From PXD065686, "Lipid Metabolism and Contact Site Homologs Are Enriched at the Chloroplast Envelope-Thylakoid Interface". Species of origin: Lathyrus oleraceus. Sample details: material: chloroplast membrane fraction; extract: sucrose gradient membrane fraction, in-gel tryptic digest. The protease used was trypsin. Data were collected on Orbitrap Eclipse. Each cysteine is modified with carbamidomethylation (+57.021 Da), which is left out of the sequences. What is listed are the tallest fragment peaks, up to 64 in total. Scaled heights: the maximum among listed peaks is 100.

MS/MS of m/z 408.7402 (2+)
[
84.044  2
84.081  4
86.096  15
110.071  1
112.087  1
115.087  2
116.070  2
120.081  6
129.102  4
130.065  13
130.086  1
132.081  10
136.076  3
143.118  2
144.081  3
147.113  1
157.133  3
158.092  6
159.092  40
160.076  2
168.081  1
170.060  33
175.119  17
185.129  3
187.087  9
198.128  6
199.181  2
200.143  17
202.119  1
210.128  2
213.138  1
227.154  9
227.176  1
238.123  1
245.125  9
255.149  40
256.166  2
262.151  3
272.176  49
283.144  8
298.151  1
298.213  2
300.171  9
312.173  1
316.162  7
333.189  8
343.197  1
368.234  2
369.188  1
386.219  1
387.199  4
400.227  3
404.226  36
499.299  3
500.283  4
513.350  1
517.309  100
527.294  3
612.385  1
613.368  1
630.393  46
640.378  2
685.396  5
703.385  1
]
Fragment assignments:
mz,ion
175.119,y1
262.151,y2
333.189,y3
404.226,y4
517.309,y5
630.393,y6
300.171,b2
158.092,y1-NH3
245.125,y2-NH3
316.162,y3-NH3
386.219,y4-H2O
387.199,y4-NH3
499.299,y5-H2O
500.283,y5-NH3
612.385,y6-H2O
613.368,y6-NH3
272.176,a2
400.227,parent-NH3^2
157.133,internal LA-CO
185.129,internal LA
199.181,internal LL-CO
227.176,internal LL
256.166,internal LAA
298.213,internal LLA
343.197,internal LAAS
86.096,Imm-L/I
112.087,Imm-R-NH3
159.092,Imm-W
Best hit: WLLAASR - very high
Chemical formula: C38H61N11O9
Share of listed intensity explained: 65%
Cleavages seen: 6 of 6
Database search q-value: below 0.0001